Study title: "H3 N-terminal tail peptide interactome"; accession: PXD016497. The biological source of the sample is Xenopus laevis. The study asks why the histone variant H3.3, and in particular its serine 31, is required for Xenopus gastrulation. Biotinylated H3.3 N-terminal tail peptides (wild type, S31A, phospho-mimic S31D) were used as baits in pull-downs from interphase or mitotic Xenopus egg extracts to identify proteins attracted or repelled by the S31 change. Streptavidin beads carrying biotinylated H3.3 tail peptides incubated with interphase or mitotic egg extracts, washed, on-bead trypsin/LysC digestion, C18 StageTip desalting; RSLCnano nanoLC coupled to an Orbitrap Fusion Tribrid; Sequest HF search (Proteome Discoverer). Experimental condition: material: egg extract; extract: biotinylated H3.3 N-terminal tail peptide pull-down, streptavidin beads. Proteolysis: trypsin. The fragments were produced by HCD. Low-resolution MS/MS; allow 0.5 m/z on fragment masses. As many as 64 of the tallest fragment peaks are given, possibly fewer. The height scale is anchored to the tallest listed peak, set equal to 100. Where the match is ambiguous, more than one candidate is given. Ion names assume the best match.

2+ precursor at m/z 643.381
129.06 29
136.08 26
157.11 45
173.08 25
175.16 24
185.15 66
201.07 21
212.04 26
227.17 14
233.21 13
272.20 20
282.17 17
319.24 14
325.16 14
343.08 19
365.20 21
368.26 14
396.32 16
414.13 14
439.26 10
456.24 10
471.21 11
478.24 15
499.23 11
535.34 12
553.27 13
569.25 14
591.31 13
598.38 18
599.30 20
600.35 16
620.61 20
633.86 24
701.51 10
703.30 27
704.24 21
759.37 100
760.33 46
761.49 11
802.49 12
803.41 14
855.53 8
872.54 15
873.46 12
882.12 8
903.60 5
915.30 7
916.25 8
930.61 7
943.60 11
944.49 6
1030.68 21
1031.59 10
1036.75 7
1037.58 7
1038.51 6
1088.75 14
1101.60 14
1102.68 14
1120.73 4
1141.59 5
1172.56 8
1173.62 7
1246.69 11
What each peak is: 759.37 (y7) | 185.15 (b2) | 760.33 (y7 M+1) | 157.11 (a2) | 129.06 (y1-H2O) | 365.20 (y3) | 1030.68 (y10) | 343.08 (b4) | 396.32 (b5-H2O) | 872.54 (y8) | 478.24 (y4) | 325.16 (b4-H2O) | 1101.60 (y11) | 414.13 (b5) | 591.31 (y5) | 943.60 (y9) | 1031.59 (y10 M+1) | 855.53 (y8-NH3) | 1172.56 (y12) | 1173.62 (y12 M+1) | 944.49 (y9 M+1) | 903.60 (b10-H2O)
Assignment: LAASALPALIMSK
Reliability: almost certain
Modifications: none
Elemental formula: C58H104N14O16S
Monoisotopic mass: 1284.7475 Da
Cleavages seen: 9 of 12
Cleavage: one end was not made by the enzyme